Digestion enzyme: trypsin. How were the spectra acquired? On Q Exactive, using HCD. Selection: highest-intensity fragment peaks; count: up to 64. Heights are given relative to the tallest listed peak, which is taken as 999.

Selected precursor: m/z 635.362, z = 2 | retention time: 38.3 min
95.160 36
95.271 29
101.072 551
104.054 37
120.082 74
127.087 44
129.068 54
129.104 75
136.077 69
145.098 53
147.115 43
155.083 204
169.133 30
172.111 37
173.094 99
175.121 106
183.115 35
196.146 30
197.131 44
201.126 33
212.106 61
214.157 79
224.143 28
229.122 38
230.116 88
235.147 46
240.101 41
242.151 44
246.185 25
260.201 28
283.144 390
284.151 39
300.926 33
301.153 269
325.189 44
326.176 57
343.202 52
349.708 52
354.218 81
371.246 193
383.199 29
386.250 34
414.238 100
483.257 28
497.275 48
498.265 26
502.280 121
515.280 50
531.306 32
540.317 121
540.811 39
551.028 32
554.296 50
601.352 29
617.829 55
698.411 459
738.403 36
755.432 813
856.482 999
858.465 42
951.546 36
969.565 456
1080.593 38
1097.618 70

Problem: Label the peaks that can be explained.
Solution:
101.07  Q immonium
104.05  M immonium
145.10  a2
155.08  b2-18
173.09  b2
175.12  y1
197.13  int(PV)
212.11  int(TQ-18)
214.16  int(QL-28)
230.12  int(TQ)
242.15  int(QL)
283.14  b3-18
301.15  b3
325.19  int(TQL-18)
343.20  int(TQL)
349.71  y6^2
354.22  y3-17
371.25  y3
414.24  b4
497.28  b5-18
498.27  b5-17
502.28  y4
515.28  b5
540.32  y10-18^2
540.81  y10-17^2
554.30  b6-18
601.35  y5
698.41  y6
738.40  y7-17
755.43  y7
856.48  y8
951.55  y9-18
969.57  y9
1080.59  y10-17
1097.62  y10

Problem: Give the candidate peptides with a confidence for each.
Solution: ATQLTGPVMPVR
Assignment confidence: 99%

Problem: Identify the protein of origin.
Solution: Large ribosomal subunit protein eL13 (RPL13, P26373), residues 147 to 158.

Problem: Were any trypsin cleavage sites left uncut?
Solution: There are none.

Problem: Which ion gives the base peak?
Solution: m/z 856.482 is due to y8, that is, the last 8 residues (TGPVMPVR), charge 1+.